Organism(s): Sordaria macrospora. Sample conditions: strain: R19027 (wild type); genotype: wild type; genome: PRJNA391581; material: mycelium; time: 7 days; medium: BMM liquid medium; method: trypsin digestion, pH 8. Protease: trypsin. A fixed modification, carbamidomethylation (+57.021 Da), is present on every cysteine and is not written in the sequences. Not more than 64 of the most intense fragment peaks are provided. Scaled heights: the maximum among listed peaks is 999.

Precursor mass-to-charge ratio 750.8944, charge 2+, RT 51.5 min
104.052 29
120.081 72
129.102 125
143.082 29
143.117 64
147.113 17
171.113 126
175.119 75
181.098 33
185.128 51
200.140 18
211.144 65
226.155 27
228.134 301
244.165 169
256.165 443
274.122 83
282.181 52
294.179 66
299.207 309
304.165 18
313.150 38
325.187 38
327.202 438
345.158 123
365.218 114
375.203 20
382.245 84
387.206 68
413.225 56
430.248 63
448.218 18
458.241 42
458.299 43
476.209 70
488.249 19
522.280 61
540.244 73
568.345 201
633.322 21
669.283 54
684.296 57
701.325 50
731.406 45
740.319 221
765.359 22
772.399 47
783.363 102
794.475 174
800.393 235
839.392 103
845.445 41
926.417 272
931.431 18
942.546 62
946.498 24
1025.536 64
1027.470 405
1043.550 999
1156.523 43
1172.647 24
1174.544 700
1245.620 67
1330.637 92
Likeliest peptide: AALAMPTNYPGAVPK
Probability: 0.99
Mods: none
Matched intensity: 43%
Bonds covered: 10 of 14
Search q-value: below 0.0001
Source protein: lytic cellulose monooxygenase (C4-dehydrogenating) (SMACR_01808, A0A8S9A2X0)
Location: 262-276
Organism: Sordaria macrospora
Observed mass: 1499.774 Da
Residues the ladder does not order: P10-V13
Annotation:
104.052 29 immonium M
120.081 72 ?
129.102 125 y(1)-H2O
143.082 29 b(2)
143.117 64 ?
147.113 17 y(1)
171.113 126 ?
175.119 75 ?
181.098 33 ?
185.128 51 ?
200.140 18 ?
211.144 65 ?
226.155 27 y(2)-H2O
228.134 301 ?
244.165 169 y(2)
256.165 443 b(3)
274.122 83 ?
282.181 52 ?
294.179 66 ?
299.207 309 a(4)
304.165 18 ?
313.150 38 int PTN
325.187 38 int PGAV
327.202 438 b(4)
345.158 123 ?
365.218 114 ?
375.203 20 ?
382.245 84 ?
387.206 68 int ALAM
413.225 56 ?
430.248 63 a(5)
448.218 18 ?
458.241 42 b(5)
458.299 43 ?
476.209 70 ?
488.249 19 ?
522.280 61 y(10) 2+
540.244 73 ?
568.345 201 y(6)
633.322 21 ?
669.283 54 ?
684.296 57 ?
701.325 50 ?
731.406 45 y(7)
740.319 221 ?
765.359 22 ?
772.399 47 ?
783.363 102 ?
794.475 174 ?
800.393 235 ?
839.392 103 ?
845.445 41 y(8)
926.417 272 ?
931.431 18 ?
942.546 62 ?
946.498 24 y(9)
1025.536 64 y(10)-H2O
1027.470 405 ?
1043.550 999 y(10)
1156.523 43 ?
1172.647 24 ?
1174.544 700 ?
1245.620 67 y(12)
1330.637 92 ?
Probable co-eluting peptide: VAGVFTSVAESYDR, charge 2, m/z 750.87; its peaks: 171.113: b(2) | 175.119: y(1) | 228.134: b(3) | 540.244: y(4) | 669.283: y(5) | 740.319: y(6) | 839.392: y(7) | 926.417: y(8) | 1027.470: y(9)